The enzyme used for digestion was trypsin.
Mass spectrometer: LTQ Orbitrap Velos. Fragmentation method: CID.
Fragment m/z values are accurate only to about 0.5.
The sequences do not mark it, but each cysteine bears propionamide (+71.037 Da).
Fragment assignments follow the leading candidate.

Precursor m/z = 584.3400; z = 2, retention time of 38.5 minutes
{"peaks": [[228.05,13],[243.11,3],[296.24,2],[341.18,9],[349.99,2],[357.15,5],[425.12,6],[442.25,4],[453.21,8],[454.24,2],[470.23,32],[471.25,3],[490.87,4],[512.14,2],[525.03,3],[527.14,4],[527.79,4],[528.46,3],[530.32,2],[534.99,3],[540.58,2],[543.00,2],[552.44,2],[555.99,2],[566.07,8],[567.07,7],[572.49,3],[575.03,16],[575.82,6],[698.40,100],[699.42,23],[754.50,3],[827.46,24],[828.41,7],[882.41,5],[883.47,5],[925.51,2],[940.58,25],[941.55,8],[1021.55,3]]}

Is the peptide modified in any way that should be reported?
None.

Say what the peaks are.
530.32: y6, 698.40: y8, 827.46: y9, 940.58: y10, 527.79: y11++, 228.05: b2, 341.18: b3, 470.23: b4, 1021.55: b11, 243.11: y2-NH3, 453.21: b4-NH3, 442.25: a4, 575.03: prec-H2O++, 454.24: b4-NH3 M+1, 471.25: b4 M+1, 699.42: y8 M+1, 828.41: y9 M+1, 941.55: y10 M+1

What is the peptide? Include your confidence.
INLEPAGGGVIK 99%